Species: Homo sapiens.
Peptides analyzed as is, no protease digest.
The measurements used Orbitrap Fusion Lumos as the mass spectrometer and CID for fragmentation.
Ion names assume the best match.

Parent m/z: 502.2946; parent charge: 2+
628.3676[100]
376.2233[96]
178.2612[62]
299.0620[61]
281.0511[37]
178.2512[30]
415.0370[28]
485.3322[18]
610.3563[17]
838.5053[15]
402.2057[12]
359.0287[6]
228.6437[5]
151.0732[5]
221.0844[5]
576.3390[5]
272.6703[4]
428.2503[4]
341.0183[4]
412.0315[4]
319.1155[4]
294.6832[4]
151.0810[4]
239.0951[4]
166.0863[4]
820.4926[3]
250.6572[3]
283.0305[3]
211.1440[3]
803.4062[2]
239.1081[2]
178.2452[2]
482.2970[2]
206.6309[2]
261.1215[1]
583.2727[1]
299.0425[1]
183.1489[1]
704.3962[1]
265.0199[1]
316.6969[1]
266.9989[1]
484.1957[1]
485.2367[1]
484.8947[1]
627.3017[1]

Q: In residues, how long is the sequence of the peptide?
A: It has 9 residues.

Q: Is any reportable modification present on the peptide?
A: Modifications to report: none.

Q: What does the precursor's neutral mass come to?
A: Multiplying (m/z − 1.00728) by 2 gives a neutral mass of 1002.575 Da.

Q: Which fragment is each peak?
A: 166.09 y1+ +F, 376.22 y3+ +PI, 576.34 y5+ +SI, 704.40 y6+ +Q, 428.25 b4+, 628.37 b6+ +SI, 838.51 b8+ +PI, 610.36 b6-H2O+, 820.49 b8-H2O+, 183.15 internal IP-CO, 211.14 internal IP

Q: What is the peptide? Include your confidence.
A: SVIQSIPIF (fairly confident); alternatively VAKESIPLF (doubtful)